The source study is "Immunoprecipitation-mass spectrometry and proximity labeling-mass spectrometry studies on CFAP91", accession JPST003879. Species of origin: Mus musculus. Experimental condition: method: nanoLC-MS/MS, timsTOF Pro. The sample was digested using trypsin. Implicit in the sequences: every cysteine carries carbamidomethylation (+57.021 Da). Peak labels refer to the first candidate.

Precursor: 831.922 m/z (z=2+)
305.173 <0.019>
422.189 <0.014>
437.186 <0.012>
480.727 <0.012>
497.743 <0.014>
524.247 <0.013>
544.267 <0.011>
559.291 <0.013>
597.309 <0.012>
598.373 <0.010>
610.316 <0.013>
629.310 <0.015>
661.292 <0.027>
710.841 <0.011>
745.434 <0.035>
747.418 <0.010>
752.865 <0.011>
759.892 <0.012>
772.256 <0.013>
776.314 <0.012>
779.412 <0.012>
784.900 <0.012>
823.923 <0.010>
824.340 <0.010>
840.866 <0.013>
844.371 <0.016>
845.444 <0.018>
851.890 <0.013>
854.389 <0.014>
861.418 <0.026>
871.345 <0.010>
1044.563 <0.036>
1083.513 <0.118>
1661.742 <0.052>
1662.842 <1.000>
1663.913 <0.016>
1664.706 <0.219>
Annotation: y5+ 559.291, y10+ 1044.563, y6-NH3+ 629.310, prec+ 1662.842
Putative peptide: HALHCTILASAGQQR (60%)
Neutral mass: 1661.829 Da